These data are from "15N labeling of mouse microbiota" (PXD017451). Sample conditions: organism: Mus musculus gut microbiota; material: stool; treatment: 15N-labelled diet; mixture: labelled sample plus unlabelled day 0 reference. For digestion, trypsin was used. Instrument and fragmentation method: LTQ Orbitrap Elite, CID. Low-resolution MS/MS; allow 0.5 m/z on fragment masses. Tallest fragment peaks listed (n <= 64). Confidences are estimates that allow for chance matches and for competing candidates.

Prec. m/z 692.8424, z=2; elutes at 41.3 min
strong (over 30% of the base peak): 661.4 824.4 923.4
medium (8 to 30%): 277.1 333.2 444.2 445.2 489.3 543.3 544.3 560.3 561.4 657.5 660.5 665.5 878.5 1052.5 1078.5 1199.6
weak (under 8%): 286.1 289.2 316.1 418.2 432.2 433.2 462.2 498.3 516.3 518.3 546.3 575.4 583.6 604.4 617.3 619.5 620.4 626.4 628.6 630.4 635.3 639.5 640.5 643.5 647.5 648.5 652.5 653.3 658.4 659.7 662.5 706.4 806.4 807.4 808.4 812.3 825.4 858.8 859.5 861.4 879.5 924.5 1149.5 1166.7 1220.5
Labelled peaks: 289.2 y3; 418.2 y4; 489.3 y5; 560.3 y6; 661.4 y7; 824.4 y8; 923.4 y9; 1052.5 y10; 1199.6 y11; 333.2 b3; 462.2 b4; 825.4 b7; 806.4 y8-H2O; 316.1 b3-NH3; 444.2 b4-H2O; 445.2 b4-NH3; 544.3 b5-NH3; 706.4 b6-H2O; 808.4 b7-NH3; 878.5 b8-H2O; 1078.5 b10-H2O; 1149.5 b11-H2O; 1220.5 b12-H2O; 543.3 b5-H2O or y6-NH3; 662.5 y7 M+1; 924.5 y9 M+1
Matches: {"QGFEVYTAAEAAK": "confident"}
Modified residues: none
Error: +2.3 ppm
Share of listed intensity explained: 63%
Cleavages seen: 9 of 12
Measured neutral mass: 1383.670 Da
Stretches of unproven order: Q1-G2, A11-K13